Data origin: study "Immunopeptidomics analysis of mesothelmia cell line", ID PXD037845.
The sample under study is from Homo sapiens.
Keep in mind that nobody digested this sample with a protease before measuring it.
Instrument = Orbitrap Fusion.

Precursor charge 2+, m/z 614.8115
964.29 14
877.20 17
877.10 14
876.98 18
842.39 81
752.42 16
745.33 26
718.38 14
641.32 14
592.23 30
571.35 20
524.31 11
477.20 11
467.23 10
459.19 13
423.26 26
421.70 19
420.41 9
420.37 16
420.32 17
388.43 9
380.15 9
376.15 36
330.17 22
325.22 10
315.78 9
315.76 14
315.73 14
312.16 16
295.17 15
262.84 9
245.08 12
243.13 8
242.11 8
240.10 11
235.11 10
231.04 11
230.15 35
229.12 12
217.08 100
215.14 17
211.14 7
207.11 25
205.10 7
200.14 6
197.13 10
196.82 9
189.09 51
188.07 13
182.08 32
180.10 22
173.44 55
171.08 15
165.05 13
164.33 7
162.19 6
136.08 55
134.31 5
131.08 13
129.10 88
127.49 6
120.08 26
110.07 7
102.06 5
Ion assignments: 182.08 [y1] | 295.17 [y2] | 423.26 [y3] | 524.31 [y4] | 752.42 [y6] | 217.08 [b2] | 330.17 [b3] | 477.20 [b4] | 592.23 [b5] | 312.16 [b3-H2O] | 459.19 [b4-H2O] | 641.32 [b6-CH4SO] | 189.09 [a2] | 376.15 [int LM[+15.9949]D] | 102.06 [imm(E)] | 136.08 [imm(Y)]
Candidate sequences:
1. SELM[+15.9949]DITKLY, probability 0.99
Elemental formula: C54H89N11O19S | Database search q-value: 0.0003 | Taxon: Homo sapiens | Neutral mass: 1227.608 Da